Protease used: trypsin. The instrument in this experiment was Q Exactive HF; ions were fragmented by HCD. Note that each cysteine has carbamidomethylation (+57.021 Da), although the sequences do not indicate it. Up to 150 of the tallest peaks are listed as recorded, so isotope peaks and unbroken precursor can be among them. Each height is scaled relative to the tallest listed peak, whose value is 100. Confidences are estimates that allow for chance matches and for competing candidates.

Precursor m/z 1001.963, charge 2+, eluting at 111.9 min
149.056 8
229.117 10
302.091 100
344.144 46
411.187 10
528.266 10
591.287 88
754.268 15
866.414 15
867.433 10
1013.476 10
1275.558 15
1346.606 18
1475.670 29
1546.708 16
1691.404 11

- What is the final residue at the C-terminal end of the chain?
  Residue: arginine (R).

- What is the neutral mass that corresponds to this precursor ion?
  A neutral mass of 2001.911 Da follows from (m/z − 1.00728) × 2.

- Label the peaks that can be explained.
  591.287: y5, 866.414: y7, 1013.476: y8, 1275.558: y10, 1346.606: y11, 1475.670: y12, 1546.708: y13, 229.117: b2, 344.144: b3, 528.266: b5

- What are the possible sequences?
  VEDLAEADFFFQPGFDR
Confidence in the match: 0.99
Runners-up: none close

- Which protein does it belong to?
  FAD-dependent oxidoreductase (BSQ49_09185, A0A3S6QVU3, Liquorilactobacillus hordei), residues 434 to 450.

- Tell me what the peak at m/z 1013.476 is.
  The ion observed at m/z 1013.476 is y8. It represents the last 8 residues (FFQPGFDR), charge 1+.

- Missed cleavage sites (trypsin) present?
  Zero.

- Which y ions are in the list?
  y5, y7, y8, y10, y11, y12 and y13.